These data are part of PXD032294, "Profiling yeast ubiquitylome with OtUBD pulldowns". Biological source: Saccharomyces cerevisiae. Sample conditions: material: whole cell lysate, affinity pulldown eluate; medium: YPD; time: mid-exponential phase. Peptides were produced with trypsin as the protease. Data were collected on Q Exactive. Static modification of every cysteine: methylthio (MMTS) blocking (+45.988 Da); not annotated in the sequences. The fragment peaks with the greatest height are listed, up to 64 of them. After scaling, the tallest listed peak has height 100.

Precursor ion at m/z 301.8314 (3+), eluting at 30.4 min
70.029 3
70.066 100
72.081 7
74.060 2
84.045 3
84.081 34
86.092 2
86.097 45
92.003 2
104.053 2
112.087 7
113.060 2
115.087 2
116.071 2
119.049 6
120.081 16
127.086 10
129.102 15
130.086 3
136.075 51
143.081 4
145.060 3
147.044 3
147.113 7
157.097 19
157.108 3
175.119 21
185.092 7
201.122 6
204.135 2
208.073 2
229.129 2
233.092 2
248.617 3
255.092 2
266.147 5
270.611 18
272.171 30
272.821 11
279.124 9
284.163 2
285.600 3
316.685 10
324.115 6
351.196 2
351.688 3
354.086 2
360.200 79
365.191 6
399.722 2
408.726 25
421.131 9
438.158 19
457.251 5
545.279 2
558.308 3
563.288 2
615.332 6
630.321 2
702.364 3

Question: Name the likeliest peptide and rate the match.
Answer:
#1 SPSGFRPR (prob. 0.99)

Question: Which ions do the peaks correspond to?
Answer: imm P 70.066, y6^2 360.200, y2 272.171, y7^2 408.726, y1 175.119, a2 157.097, imm F 120.081, y7^3 272.821, y5^2 316.685, b2 185.092, imm R-NH3 112.087, y5-NH3 615.332, y4-NH3 558.308, int(SG) 145.060, y1-H2O 157.108, y6-NH3^2 351.688, y6-NH3 702.364, int(PSGFR) 545.279, y6-H2O^2 351.196, y7-H2O^2 399.722